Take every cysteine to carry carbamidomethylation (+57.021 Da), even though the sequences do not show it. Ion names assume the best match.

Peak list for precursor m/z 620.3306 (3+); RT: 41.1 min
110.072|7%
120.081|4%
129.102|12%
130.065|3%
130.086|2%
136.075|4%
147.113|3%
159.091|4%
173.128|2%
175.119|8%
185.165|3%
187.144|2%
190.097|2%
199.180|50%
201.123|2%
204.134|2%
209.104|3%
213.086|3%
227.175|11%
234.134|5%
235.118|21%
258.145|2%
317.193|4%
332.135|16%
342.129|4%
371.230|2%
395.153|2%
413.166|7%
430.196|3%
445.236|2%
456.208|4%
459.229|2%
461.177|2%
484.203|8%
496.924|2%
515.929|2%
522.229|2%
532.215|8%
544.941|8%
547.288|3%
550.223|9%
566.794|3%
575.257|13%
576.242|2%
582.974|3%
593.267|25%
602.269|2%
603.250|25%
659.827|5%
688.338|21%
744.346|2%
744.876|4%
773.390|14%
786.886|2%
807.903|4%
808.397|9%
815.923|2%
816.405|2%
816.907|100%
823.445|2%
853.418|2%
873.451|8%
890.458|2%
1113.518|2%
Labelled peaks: 159.09 (imm W) | 173.13 (IS-28 internal) | 175.12 (y1) | 199.18 (a2) | 201.12 (IS internal) | 227.18 (b2) | 258.15 (EK internal) | 317.19 (y3) | 371.23 (b4) | 430.20 (GEKD internal) | 445.24 (y7^2+) | 515.93 (y14^3+) | 544.94 (y15^3+) | 547.29 (y5) | 566.79 (y9^2+) | 659.83 (y11^2+) | 688.34 (y12^2+) | 744.88 (y13^2+) | 773.39 (y14^2+) | 807.90 (y15-18^2+) | 808.40 (y15-17^2+) | 816.91 (y15^2+) | 873.45 (y16^2+)
Candidate peptides:
1. LISGLGGEKDRWTEAAR [0.99]
Monoisotopic mass: 1857.9697 Da; Explained intensity: 55%; Bond coverage: 11 of 16; Source protein: Dynein axonemal heavy chain 3 (DNAH3, Q8TD57); Position in protein: 2970-2986; Species: Homo sapiens; Neutral mass: 1857.970 Da

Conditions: Sampled organism(s): Homo sapiens. Recorded for this sample: material: ejaculated spermatozoa. Digestion was done with trypsin. How were the ions fragmented? By HCD.